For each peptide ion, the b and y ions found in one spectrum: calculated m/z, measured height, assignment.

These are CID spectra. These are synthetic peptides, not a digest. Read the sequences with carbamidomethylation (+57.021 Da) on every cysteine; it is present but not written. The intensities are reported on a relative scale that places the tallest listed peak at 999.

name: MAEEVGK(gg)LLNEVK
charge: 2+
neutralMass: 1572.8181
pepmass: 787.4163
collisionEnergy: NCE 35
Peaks
1427.720 : 170 (b12+)
1371.748 : 30 (y11+)
1328.651 : 110 (b11+)
1242.705 : 90 (y10+)
1199.609 : 90 (b10+)
1113.663 : 320 (y9+)
1085.566 : 360 (b9+)
1014.594 : 999 (y8+)
972.482 : 160 (b8+)
957.573 : 170 (y7+)
859.398 : 230 (b7+)
721.896 : 80 (y12++)
715.435 : 450 (y6+)
714.364 : 20 (b12++)
686.378 : 200 (y11++)
664.829 : 30 (b11++)
621.856 : 70 (y10++)
617.260 : 40 (b6+)
602.351 : 320 (y5+)
560.238 : 150 (b5+)
557.335 : 40 (y9++)
543.287 : 10 (b9++)
507.801 : 20 (y8++)
489.267 : 400 (y4+)
486.745 : 10 (b8++)
461.170 : 150 (b4+)
375.224 : 50 (y3+)
358.221 : 50 (y6++)
332.127 : 70 (b3+)
246.181 : 60 (y2+)

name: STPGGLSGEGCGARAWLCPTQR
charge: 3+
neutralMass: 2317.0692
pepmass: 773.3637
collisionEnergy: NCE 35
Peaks
1065.502 : 999 (y20++)
1016.976 : 250 (y19++)
988.465 : 83 (y18++)
960.472 : 83 (y7+)
903.412 : 250 (y16++)
859.896 : 250 (y15++)
661.309 : 83 (y5+)

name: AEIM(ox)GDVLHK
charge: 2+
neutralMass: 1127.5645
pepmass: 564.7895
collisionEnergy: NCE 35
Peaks
982.466 : 140 (b9+)
928.492 : 150 (y8+)
845.407 : 50 (b8+)
815.408 : 330 (y7+)
732.323 : 40 (b7+)
668.373 : 380 (y6+)
633.255 : 70 (b6+)
611.351 : 40 (y5+)
529.271 : 80 (y9++)
518.228 : 20 (b5+)
496.324 : 120 (y4+)
491.737 : 20 (b9++)
464.750 : 999 (y8++)
461.206 : 70 (b4+)
408.208 : 60 (y7++)
397.256 : 70 (y3+)
314.171 : 60 (b3+)
284.172 : 60 (y2+)
201.087 : 80 (b2+)